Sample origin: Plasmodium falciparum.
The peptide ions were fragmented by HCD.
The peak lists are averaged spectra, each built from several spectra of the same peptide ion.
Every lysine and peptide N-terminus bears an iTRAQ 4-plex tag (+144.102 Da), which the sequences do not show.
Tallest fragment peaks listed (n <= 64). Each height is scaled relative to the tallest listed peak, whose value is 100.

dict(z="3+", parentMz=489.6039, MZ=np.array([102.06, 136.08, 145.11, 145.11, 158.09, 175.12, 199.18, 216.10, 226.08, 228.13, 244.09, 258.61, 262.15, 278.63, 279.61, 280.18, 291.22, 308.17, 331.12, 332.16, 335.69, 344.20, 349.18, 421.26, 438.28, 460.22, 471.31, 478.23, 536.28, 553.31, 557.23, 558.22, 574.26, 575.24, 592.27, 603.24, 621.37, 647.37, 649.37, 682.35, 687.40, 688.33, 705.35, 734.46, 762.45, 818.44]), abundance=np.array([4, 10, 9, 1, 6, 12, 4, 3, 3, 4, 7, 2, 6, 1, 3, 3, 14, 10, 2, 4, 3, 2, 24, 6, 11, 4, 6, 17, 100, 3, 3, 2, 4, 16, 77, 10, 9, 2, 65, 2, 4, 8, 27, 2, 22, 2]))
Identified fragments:
  536.28 b3+
  592.27 y5+
  649.37 b4+
  705.35 y6+
  349.18 y3+
  762.45 b5+
  478.23 y4+
  575.24 y5-NH3+
  175.12 y1+
  136.08 imm Y
  308.17 b1+
  621.37 a4+
  145.11 tag ion
  688.33 y6-NH3+
  244.09 int. NE
  158.09 y1-NH3+
  262.15 y2+
  421.26 b2+
  574.26 y5-H2O+
  332.16 y3-NH3+
  228.13 int. IN
  460.22 y4-H2O+
  102.06 imm E
  216.10 int. NE-CO
  226.08 int. NE-H2O
  280.18 a1+
  734.46 a5+
  331.12 int. NES
  818.44 y7+
Sequences that fit:
* YLDLLINESSR (99%)
Intensity explained: 87%